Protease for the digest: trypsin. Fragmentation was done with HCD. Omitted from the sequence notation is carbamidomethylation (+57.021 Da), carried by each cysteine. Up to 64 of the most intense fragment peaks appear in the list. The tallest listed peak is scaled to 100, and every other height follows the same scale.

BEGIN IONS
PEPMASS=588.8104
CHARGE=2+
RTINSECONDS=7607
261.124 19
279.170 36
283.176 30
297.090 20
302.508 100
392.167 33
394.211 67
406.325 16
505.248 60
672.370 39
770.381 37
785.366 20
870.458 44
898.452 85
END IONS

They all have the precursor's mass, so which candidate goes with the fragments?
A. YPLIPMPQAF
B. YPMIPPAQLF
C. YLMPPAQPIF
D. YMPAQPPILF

Final answer: B, YPMIPPAQLF.

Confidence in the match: firm, 99%
Assignments: 279.170: y2, 672.370: y6, 261.124: b2, 392.167: b3, 505.248: b4, 770.381: b7, 898.452: b8, 870.458: a8, 394.211: int PPAQ